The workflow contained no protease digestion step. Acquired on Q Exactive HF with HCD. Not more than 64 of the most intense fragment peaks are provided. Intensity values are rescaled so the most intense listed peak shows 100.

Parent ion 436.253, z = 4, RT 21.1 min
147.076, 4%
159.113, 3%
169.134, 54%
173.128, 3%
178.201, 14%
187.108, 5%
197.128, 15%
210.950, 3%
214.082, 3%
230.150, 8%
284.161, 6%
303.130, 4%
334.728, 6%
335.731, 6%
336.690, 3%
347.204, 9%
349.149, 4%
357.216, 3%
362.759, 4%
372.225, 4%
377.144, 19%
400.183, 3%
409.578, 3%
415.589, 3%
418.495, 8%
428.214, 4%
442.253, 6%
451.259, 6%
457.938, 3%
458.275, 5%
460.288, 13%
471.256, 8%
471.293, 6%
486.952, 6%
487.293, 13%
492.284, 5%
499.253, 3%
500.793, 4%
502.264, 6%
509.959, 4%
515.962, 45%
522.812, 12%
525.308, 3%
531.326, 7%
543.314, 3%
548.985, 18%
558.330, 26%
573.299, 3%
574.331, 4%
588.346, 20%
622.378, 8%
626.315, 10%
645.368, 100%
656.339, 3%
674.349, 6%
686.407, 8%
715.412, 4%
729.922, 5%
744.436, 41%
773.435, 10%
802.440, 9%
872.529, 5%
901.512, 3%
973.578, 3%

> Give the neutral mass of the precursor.
The value is 1740.983 Da, the product of (m/z − 1.00728) and 4.

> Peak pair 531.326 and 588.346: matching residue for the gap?
Subtraction gives 57.020, which matches the residue mass of glycine (G) (57.021).

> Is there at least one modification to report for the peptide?
No, none.

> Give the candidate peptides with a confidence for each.
PVSSGAKAATKVGGALTRA
P(correct): 0.99

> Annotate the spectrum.
y7 645.368 | a2 169.134 | y17+++ 515.962 | y8 744.436 | y12++ 558.330 | y6 588.346 | y18+++ 548.985 | b2 197.128 | y10++ 487.293 | y4 460.288 | y11++ 522.812 | y17++ 773.435 | y3 347.204 | internal TK 230.150 | y15++ 686.407 | a6 471.256 | y13++ 622.378 | y5 531.326 | b3 284.161 | y16+++ 486.952 | y16++ 729.922 | internal VS 187.108 | y15+++ isotope 458.275 | y9 872.529 | b5 428.214 | internal KAAT 372.225 | internal SSGA 303.130 | internal VS-CO 159.113 | b6 499.253 | y10 973.578 | y15+++ 457.938

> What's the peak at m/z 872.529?
The peak at m/z 872.529 belongs to y9, i.e. the last 9 residues (KVGGALTRA), charge 1+.